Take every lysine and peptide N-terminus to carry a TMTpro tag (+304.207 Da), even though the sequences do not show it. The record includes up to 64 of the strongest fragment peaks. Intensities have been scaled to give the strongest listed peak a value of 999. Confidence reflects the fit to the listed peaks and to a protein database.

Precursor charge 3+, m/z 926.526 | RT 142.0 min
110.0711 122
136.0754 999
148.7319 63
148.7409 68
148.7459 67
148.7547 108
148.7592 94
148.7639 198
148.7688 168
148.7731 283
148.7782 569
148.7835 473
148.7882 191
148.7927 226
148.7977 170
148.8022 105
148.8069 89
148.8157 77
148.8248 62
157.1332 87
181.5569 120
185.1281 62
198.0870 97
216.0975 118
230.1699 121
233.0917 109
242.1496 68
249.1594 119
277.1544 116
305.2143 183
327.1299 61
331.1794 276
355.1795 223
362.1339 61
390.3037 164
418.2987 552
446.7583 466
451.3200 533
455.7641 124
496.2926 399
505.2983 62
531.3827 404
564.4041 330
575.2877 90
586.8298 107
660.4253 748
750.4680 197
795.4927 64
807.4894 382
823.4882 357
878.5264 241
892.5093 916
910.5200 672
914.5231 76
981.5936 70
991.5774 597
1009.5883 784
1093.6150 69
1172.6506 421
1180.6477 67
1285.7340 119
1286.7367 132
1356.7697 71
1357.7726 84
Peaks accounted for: y1 +K at 451.3200, y2 +L at 564.4041, y4 +GE at 750.4680, y5 +G at 807.4894, y6 +A at 878.5264, y8 +SQ at 1093.6150, y9 +S at 1180.6477, b1 +I at 418.2987, b2 +I at 531.3827, b3 +E at 660.4253, b4 +Y at 823.4882, b5 +S at 910.5200, b6 +V at 1009.5883, b7 +Y at 1172.6506, b8 +L at 1285.7340, b9 +A at 1356.7697, b5-H2O at 892.5093, b6-H2O at 991.5774, a1 at 390.3037, a4 at 795.4927, a6 at 981.5936, int. LA-CO at 157.1332, int. LA at 185.1281, int. QS-H2O at 198.0870, int. QS at 216.0975, int. IQ at 242.1496, int. YL-CO at 249.1594, int. YL at 277.1544, Y immonium at 136.0754, tag ion at 305.2143, b8 iso1 at 1286.7367, b9 iso1 at 1357.7726
Candidate: IIEYSVYLAIQSSQAGGELK
Reliability: 99%
Could also be: n/a
Modifications: only the fixed ones | Molecular formula: C114[13C]14H207N25[15N]4O38 | Calculated monoisotopic mass: 2776.5508 Da | Matched intensity: 64% | Protein match: Host cell factor 1 (HCFC1, P51610) | Organism: Homo sapiens

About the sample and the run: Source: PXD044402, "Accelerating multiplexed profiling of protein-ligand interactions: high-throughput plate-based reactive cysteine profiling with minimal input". Organism of origin: Homo sapiens. The sample: strain: HEK293T; material: cell lysate; extract: DBIA-labelled cysteine peptides, streptavidin enrichment. The digestion used trypsin. The instrument was Orbitrap Eclipse, and the fragmentation method was HCD.